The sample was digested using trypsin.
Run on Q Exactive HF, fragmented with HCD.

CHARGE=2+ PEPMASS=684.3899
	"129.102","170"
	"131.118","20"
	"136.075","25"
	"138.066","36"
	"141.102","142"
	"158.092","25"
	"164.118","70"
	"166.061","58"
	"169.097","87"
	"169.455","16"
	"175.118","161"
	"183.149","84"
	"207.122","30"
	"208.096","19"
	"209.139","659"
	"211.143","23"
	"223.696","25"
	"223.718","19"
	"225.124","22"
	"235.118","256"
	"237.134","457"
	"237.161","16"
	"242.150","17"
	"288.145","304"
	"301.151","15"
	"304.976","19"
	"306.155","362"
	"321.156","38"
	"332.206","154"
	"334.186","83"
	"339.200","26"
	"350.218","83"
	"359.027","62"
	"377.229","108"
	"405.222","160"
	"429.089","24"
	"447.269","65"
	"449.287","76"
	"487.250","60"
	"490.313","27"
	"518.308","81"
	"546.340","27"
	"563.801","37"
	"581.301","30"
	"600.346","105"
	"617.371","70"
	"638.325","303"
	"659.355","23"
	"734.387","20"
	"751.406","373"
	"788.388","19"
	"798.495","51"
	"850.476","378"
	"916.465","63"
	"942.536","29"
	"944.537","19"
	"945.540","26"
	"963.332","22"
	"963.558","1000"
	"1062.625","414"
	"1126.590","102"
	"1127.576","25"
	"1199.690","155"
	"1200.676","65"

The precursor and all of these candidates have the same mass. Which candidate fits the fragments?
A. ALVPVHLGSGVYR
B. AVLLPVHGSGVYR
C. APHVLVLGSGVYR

C, which is APHVLVLGSGVYR. Totals of matched b and y ions: 5 for A, 3 for B and 14 for C.

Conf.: 99%
Interpreted peaks: 175.12 y(1), 581.30 y(5), 638.33 y(6), 751.41 y(7), 850.48 y(8), 963.56 y(9), 1062.63 y(10), 1199.69 y(11), 600.35 y(11)^2+, 169.10 b(2), 306.16 b(3), 405.22 b(4), 518.31 b(5), 617.37 b(6), 158.09 y(1)-NH3, 321.16 y(2)-NH3, 734.39 y(7)-NH3, 945.54 y(9)-H2O, 288.15 b(3)-H2O, 141.10 a(2), 377.23 a(4), 490.31 a(5), 207.12 internal PH-CO, 209.14 internal HV-CO, 235.12 internal PH, 237.13 internal HV, 301.15 internal GSGV, 334.19 internal PHV, 350.22 internal HVL, 447.27 internal PHVL, 449.29 internal HVLV, 546.34 internal PHVLV, 136.08 imm. Y